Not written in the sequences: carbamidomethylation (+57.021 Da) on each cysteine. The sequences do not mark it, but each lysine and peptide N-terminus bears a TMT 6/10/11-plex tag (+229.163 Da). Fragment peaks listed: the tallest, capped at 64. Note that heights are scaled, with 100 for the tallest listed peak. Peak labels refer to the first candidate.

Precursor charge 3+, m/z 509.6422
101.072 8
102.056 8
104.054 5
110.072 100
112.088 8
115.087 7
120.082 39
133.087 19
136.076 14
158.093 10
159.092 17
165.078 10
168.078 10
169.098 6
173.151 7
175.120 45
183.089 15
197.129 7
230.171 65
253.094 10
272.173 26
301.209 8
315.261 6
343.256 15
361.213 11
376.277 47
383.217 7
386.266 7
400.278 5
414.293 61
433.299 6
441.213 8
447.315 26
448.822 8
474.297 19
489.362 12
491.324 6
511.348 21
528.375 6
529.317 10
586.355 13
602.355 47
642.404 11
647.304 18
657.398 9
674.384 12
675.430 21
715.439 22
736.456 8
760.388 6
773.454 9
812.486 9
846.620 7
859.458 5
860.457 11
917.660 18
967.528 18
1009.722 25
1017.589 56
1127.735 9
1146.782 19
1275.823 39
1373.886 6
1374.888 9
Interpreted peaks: 376.277 y(1) | 447.315 y(2) | 675.430 y(4) | 812.486 y(5) | 361.213 b(1) | 474.297 b(2) | 602.355 b(3) | 715.439 b(4) | 967.528 b(6) | 101.072 immonium Q | 104.054 immonium M | 110.072 immonium H | 230.171 intact tag
Putative IDs:
  MLQLHDLAK (almost certain)
Mods: only the fixed ones
Theoretical neutral mass: 1525.9056 Da
Taxon: Cupriavidus necator
Order not fixed by the main ion series: none

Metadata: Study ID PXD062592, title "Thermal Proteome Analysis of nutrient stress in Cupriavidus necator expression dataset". The biological material was derived from Cupriavidus necator H16. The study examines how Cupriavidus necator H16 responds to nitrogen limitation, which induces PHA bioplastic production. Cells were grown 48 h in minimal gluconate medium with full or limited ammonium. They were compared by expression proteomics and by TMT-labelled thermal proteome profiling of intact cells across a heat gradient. Conditions of this sample: strain: H16; material: cells. Digestion enzyme: trypsin. Instrument | Q Exactive. Fragment m/z values are singly charged equivalents where a charge could be assigned, and as recorded otherwise.